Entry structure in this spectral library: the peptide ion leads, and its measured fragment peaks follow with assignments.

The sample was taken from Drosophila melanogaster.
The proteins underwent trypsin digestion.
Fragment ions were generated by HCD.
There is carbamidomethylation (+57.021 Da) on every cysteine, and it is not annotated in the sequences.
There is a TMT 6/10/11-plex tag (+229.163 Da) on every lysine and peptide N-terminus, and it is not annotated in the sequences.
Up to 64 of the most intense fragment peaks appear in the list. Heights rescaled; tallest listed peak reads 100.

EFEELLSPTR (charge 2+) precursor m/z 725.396
104.95 10
106.11 11
106.12 10
106.12 12
110.07 38
116.62 9
120.08 78 imm F
120.74 18
136.08 11
138.60 12
144.58 9
157.10 10
158.09 27 y1-NH3
160.75 17
165.50 9
175.12 50 y1
180.90 10
181.95 11
186.15 13
188.16 18
196.47 9
201.12 14
215.14 12
230.17 100 tag ion
249.12 17
259.09 13
259.14 23 y2-NH3
268.22 11
277.12 18
283.10 12
331.22 19 a1
335.39 10
338.18 13
356.19 43 y3-NH3
359.21 38 b1
373.22 13 y3
376.28 37
406.16 19 FEE internal
414.74 11
425.21 10
444.37 11
460.25 13 y4
477.32 30
504.77 13
506.28 23 b2
520.24 13
529.32 25
533.25 9
607.33 16 a3
624.39 16
635.32 32 b3
641.31 10
655.22 10
686.42 13 y6
689.37 21
736.37 22 a4
743.18 10
745.46 11
762.89 12
764.37 76 b4
841.47 18
877.45 16 b5
990.09 11
1292.65 19
Probability correct: 99%

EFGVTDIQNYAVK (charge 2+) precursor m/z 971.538
110.07 13
120.08 5 imm F
136.08 12 imm Y
159.09 8
173.15 10
175.12 13
176.16 7
186.15 10
188.16 6
227.86 9
230.17 100 tag ion
242.15 8 IQ internal
243.11 5 QN internal
301.24 5
329.24 6
331.22 25 a1
359.21 36 b1
376.28 48 y1
433.26 5
452.23 8
475.35 27 y2
478.29 9 a2
504.77 6
506.28 15 b2
529.31 7
543.34 5
546.38 25 y3
561.32 11
563.30 31 b3
567.25 7
634.38 17 a4
662.37 22 b4
666.33 13
709.45 13 y4
729.46 5
759.39 5
760.42 6
763.42 9 b5
786.48 7
787.41 20
806.47 5 y5-NH3
823.49 13 y5
834.42 9
860.44 6 b6-H2O
878.45 79 b6
900.53 17
901.50 6
934.52 5 y6-NH3
951.55 13 y6
962.53 5 prec-H2O++
991.53 19 b7
1064.63 15 y7
1119.59 16 b8
1179.66 5 y8
1233.64 15 b9
1280.70 6 y9
1368.71 5 a10
1396.70 11 b10
1436.80 5 y11
1467.73 14 b11
1566.79 6 b12
1783.95 5
1786.95 7
1787.95 12
Probability correct: 99%